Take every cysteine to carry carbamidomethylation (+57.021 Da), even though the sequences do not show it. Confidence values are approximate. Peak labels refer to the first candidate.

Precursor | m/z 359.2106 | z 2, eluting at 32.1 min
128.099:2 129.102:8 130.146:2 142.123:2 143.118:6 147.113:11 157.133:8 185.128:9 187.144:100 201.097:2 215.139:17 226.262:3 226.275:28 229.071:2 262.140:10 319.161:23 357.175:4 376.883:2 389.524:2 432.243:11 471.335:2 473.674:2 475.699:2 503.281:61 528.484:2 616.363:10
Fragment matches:
| m/z | ion |
|---|---|
| 147.113 | y1 +K |
| 262.140 | y2 +D |
| 319.161 | y3 +G |
| 432.243 | y4 +L |
| 503.281 | y5 +A |
| 616.363 | y6 +L |
| 215.139 | b2 +TL |
| 129.102 | y1-H2O |
| 187.144 | a2 |
| 157.133 | int(LA-CO) |
| 185.128 | int(LA) |
| 357.175 | int(ALGD) |
Candidates:
#1 TLALGDK (very strong, 99%)
Mods: none | Formula: C31H56N8O11 | Precursor error: -0.3 ppm | Bond coverage: 6 of 6 | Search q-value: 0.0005 | Protein: Eukaryotic translation initiation factor 3 subunit F (CHLRE_16g654500v5, A0A2K3CT30) | Protein's organism: Chlamydomonas reinhardtii | Observed mass: 716.407 Da | Residues whose order the peaks leave open: none

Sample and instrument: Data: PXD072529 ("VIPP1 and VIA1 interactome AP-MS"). The study's record names Synechocystis sp. PCC 6803 and Chlamydomonas reinhardtii. Conditions of this sample: extract: co-immunoprecipitation eluate, in-gel trypsin digest. The enzyme used for digestion was trypsin. Fragmentation mode: HCD.